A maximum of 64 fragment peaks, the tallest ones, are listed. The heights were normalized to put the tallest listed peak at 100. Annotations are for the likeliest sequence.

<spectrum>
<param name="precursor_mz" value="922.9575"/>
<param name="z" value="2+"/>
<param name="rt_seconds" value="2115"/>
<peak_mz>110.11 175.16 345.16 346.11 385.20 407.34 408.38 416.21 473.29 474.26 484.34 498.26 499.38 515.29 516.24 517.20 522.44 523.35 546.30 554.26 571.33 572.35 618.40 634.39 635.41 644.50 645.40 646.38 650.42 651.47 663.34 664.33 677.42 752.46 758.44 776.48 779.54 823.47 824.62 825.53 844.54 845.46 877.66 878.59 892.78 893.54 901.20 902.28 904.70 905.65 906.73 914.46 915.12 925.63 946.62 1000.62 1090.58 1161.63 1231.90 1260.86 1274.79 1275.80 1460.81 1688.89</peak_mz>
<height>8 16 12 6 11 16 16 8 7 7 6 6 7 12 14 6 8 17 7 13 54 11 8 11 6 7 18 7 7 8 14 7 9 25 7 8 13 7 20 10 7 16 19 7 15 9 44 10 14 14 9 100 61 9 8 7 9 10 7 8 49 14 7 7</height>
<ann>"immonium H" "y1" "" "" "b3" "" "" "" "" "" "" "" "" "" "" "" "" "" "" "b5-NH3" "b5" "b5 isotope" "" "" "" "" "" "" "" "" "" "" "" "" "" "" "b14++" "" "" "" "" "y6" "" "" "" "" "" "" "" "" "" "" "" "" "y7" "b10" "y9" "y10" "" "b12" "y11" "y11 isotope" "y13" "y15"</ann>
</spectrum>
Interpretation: RVEADLAGSTPYHC[Carbamidomethyl]LR, almost certain, 99%
PTMs: carbamidomethylation on C14
Monoisotopic mass: 1843.8999 Da
Precursor error: +0.3 ppm
Share of listed intensity explained: 28%
Bonds covered: 10 of 15
From protein: Uncharacterized protein (TGME49_293540, A0A125YQW3)
Location: 313-328
Species: Toxoplasma gondii
Residues the ladder does not order: V2-E3, A4-D5, G8-S9, P11-Y12, H13-C14

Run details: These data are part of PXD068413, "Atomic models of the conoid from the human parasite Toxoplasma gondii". Sample origin: Toxoplasma gondii. Cryo-EM structures of the Toxoplasma gondii conoid complexes were determined and conoid proteins identified. Proteomics of isolated conoid preparations (gel-separated, pooled sections) supported protein identification; a single run is deposited. Isolated conoid preparation run on 12% Bis-Tris SDS-PAGE, lanes cut into three sections and pooled, in-gel trypsin digestion; 2 h gradient on C18 CSH nanocolumn, Orbitrap Eclipse OT-IT-HCD. The digest was prepared with trypsin. These spectra were measured on Orbitrap Eclipse. Expect fragment mass errors of up to 0.5 m/z.